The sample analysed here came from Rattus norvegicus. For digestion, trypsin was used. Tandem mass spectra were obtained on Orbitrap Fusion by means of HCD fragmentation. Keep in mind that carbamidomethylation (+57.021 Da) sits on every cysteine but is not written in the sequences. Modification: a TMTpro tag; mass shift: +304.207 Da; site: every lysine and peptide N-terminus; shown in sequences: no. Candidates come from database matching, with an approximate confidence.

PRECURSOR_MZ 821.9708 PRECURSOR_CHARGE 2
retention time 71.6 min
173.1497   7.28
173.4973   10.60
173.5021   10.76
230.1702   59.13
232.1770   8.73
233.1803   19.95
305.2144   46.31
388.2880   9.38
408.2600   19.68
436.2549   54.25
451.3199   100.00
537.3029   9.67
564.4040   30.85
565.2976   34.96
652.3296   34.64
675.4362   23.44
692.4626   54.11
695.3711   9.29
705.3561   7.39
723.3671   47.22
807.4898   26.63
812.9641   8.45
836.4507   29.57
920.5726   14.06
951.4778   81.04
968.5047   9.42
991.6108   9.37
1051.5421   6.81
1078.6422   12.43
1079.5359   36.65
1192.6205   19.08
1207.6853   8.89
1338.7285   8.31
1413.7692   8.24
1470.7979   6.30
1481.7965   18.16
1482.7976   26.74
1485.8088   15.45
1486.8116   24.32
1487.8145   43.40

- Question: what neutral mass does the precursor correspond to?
  Multiplying (m/z − 1.00728) by 2 gives a neutral mass of 1641.927 Da.

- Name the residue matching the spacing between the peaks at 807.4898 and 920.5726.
  That is a gap of 113.0828, so it matches leucine or isoleucine (L/I) (residue mass 113.0841).

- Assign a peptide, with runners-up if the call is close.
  {"MESALDQLK": "almost certain"}

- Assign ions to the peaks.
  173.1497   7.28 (?)
173.4973   10.60 (?)
173.5021   10.76 (?)
230.1702   59.13 (?)
232.1770   8.73 (?)
233.1803   19.95 (?)
305.2144   46.31 (whole tag)
388.2880   9.38 (?)
408.2600   19.68 (a1)
436.2549   54.25 (b1)
451.3199   100.00 (y1)
537.3029   9.67 (a2)
564.4040   30.85 (y2)
565.2976   34.96 (b2)
652.3296   34.64 (b3)
675.4362   23.44 (y3-NH3)
692.4626   54.11 (y3)
695.3711   9.29 (a4)
705.3561   7.39 (b4-H2O)
723.3671   47.22 (b4)
807.4898   26.63 (y4)
812.9641   8.45 (precursor-H2O(2+))
836.4507   29.57 (b5)
920.5726   14.06 (y5)
951.4778   81.04 (b6)
968.5047   9.42 (?)
991.6108   9.37 (y6)
1051.5421   6.81 (a7)
1078.6422   12.43 (y7)
1079.5359   36.65 (b7)
1192.6205   19.08 (b8)
1207.6853   8.89 (y8)
1338.7285   8.31 (?)
1413.7692   8.24 (?)
1470.7979   6.30 (?)
1481.7965   18.16 (?)
1482.7976   26.74 (?)
1485.8088   15.45 (?)
1486.8116   24.32 (?)
1487.8145   43.40 (?)

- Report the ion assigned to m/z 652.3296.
  For m/z 652.3296, the assignment is b3: the first 3 residues (MES), charge 1+.

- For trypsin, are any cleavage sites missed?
  It has none.

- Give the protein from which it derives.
  Transaldolase (Taldo1, Q9EQS0), residues 11 to 19.